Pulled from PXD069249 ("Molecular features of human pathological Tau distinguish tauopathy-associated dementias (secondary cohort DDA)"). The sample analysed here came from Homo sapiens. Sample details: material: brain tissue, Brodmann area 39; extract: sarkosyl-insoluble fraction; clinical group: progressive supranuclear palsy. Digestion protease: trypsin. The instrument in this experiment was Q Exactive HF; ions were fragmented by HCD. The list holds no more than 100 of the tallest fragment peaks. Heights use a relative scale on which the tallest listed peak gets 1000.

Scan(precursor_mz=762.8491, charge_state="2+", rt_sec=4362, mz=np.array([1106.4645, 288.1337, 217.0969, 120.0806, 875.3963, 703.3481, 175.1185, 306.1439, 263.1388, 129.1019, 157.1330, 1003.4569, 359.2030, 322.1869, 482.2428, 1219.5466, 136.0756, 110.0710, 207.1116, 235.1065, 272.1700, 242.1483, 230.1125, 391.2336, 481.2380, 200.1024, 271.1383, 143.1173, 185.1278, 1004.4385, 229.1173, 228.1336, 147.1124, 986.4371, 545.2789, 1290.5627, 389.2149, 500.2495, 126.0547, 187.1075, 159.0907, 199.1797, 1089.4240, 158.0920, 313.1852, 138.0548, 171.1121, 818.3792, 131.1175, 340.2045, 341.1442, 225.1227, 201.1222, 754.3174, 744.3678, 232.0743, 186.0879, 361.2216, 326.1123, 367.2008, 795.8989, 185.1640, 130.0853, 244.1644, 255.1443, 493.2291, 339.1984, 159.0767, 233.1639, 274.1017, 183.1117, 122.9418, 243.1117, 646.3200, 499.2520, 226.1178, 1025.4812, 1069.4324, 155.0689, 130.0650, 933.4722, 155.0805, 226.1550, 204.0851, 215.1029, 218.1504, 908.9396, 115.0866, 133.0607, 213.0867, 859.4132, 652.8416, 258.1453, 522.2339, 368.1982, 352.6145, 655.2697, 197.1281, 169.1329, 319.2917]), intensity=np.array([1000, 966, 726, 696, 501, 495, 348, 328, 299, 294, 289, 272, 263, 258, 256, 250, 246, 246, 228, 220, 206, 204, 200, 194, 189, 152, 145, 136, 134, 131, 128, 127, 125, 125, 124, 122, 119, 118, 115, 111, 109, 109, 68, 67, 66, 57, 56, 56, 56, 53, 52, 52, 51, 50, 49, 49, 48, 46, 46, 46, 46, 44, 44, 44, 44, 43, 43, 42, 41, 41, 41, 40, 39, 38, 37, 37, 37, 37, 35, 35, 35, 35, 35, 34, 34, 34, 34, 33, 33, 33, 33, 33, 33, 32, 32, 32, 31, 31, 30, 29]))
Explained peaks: 120.0806 = immonium F, 157.1330 = int AI-CO, 158.0920 = y1-NH3, 159.0767 = int SA, 159.0907 = immonium W, 175.1185 = y1, 185.1278 = int AI, 186.0879 = int QG, 207.1116 = a2, 217.0969 = b2-H2O, 232.0743 = int CQ, 235.1065 = b2, 255.1443 = y2-NH3, 272.1700 = y2, 274.1017 = int DGT, 288.1337 = b3-H2O, 306.1439 = b3, 359.2030 = y3, 493.2291 = y9-H2O 2+, 522.2339 = b5, 545.2789 = y4, 646.3200 = y5, 703.3481 = y6, 818.3792 = y7, 875.3963 = y8, 986.4371 = y9-NH3, 1003.4569 = y9, 1089.4240 = y10-NH3, 1106.4645 = y10, 1219.5466 = y11
Proposed sequence: FSAICQGDGTWSPR (confident, 99%)
Elemental formula: C66H97N19O21S; Precursor mass error: +0.6 ppm; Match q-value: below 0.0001; Order taken from the database: F1-S2